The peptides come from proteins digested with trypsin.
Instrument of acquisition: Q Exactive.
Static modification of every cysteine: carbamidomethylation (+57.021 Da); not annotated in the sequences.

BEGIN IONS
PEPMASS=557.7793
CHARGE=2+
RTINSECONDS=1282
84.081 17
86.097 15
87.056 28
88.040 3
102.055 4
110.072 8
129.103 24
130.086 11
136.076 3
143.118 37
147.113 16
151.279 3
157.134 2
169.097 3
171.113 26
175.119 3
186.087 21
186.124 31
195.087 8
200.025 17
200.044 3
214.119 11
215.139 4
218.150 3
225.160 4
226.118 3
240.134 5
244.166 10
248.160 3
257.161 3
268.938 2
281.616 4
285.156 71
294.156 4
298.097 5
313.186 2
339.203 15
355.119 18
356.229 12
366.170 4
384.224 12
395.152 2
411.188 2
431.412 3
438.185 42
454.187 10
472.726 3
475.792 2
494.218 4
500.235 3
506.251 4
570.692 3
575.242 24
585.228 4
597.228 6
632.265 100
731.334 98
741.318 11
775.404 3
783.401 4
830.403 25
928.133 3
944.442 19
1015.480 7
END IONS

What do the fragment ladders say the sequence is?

In neutral form, the 2+ precursor at m/z 557.7793 has a mass of 1113.544 Da.

Series: y; read from: C-terminus; start: water plus a proton (19.018):
y1 147.113: +128.095 = K
y3 438.185: +291.072 = perhaps C(+57.02) + M (order unknown)
y4 575.242: +137.057 = H
y5 632.265: +57.023 = G
y6 731.334: +99.069 = V
y7 830.403: +99.069 = V
y8 944.442: +114.039 = N
y9 1015.480: +71.038 = A
From the final y ion to the full peptide (MH+): 99.07 = V

b series, reading in from the N-terminus, initial value a proton (1.007):
b2 171.113: +170.106 = perhaps A + V, or G + L/I (order unknown)
b3 285.156: +114.043 = N
b4 384.224: +99.068 = V

What the steps support is VANVVGH{291.072}K; they leave the rest open.

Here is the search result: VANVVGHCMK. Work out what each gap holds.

C[Carbamidomethyl]M weighs 291.071, for the gap of 291.072.
Peptide mass: 1113.542 Da (calculated).

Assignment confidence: 99%
Matched peaks:
  84.081 immonium K-NH3
  87.056 immonium N
  110.072 immonium H
  129.103 y1-H2O+
  130.086 y1-NH3+
  143.118 a2+
  147.113 y1+
  171.113 b2+
  186.087 internal-AN
  186.124 internal-NV-CO
  195.087 internal-GH
  214.119 internal-NV
  257.161 a3+
  285.156 b3+
  294.156 internal-VGH
  298.097 internal-HC
  313.186 internal-NVV
  355.119 internal-GHC
  356.229 a4+
  366.170 y6++
  384.224 b4+
  438.185 y3+
  454.187 internal-VGHC
  472.726 y8++
  575.242 y4+
  632.265 y5+
  731.334 y6+
  830.403 y7+
  944.442 y8+
  1015.480 y9+